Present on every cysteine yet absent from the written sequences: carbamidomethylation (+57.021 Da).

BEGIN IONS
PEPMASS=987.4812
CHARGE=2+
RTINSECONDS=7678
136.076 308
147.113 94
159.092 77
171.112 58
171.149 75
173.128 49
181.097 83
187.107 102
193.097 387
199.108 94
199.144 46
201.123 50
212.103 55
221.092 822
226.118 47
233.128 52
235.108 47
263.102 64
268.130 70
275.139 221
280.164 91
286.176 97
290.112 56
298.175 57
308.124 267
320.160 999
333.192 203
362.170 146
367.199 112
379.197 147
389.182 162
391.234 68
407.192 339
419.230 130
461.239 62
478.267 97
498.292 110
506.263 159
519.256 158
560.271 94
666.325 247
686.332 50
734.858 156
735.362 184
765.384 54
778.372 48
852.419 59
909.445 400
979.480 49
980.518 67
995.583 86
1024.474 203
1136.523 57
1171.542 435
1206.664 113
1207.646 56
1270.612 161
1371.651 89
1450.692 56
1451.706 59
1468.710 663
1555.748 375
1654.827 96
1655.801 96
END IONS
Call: GYVVSPTVFDGSVFGEWK [99%]
Calculated monoisotopic mass: 1972.9571 Da
Peak assignments: 320.160 b3; 221.092 b2; 1468.710 y13; 1171.542 y10; 909.445 y8; 193.097 a2; 1555.748 y14; 136.076 immonium Y; 666.325 y5; 1024.474 y9; 333.192 y2; 735.362 y13^2 isotope; 1270.612 y11; 506.263 b5; 519.256 y4; 734.858 y13^2; 362.170 VFD internal; 419.230 b4; 187.107 VS internal; 478.267 a5; 286.176 VVS internal; 1654.827 y15; 560.271 PTVFD internal; 147.113 y1; 199.108 PT internal; 280.164 PTV-H2O internal; 1371.651 y12; 181.097 PT-H2O internal; 159.092 immonium W; 171.149 VV-CO internal; 391.234 a4; 263.102 FD internal; 852.419 y7; 1451.706 y13-H2O isotope; 171.112 PT-CO internal; 298.175 PTV internal; 1450.692 y13-H2O; 201.123 TV internal; 686.332 y12^2; 173.128 TV-CO internal; 778.372 y14^2; 235.108 FD-CO internal; 199.144 VV internal

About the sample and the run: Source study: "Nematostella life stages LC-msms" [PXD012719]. The biological material was derived from Nematostella vectensis. Digested with trypsin. Fragment spectra were generated by HCD and measured on Q Exactive.